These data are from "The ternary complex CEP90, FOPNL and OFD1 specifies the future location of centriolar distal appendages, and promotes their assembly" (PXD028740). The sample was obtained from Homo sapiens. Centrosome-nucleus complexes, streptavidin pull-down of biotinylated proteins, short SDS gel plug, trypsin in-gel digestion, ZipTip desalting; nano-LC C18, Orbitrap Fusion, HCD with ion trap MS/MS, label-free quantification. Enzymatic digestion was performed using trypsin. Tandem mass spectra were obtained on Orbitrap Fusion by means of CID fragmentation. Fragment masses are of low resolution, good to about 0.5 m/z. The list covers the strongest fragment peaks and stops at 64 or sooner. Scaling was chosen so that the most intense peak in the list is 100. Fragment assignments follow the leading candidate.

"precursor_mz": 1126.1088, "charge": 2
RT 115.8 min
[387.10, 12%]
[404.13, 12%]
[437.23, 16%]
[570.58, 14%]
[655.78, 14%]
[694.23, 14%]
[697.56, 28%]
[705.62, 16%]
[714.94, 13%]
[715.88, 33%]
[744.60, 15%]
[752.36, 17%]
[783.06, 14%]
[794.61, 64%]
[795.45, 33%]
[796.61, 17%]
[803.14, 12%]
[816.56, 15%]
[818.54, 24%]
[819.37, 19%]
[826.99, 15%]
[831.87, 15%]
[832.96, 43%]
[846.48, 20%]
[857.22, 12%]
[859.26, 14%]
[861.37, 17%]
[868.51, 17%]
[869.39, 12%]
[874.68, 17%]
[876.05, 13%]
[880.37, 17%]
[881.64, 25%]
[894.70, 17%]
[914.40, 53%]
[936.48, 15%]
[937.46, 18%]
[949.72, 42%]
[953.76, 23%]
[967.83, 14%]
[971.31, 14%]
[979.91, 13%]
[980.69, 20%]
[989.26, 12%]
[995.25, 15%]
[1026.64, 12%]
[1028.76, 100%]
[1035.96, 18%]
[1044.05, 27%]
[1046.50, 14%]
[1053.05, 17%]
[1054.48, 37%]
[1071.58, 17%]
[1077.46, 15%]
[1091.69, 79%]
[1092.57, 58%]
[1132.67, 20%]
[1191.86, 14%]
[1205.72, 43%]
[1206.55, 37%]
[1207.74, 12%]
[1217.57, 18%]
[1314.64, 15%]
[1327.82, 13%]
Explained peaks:
697.56: y6
794.61: y7
1091.69: y10
1205.72: y11
846.48: b7
1046.50: b9
818.54: a7
1132.67: a10
795.45: y7 13C
1092.57: y10 13C
1206.55: y11 13C
Likeliest peptide: NNLVELYSLNPSLPTPQPVR - very low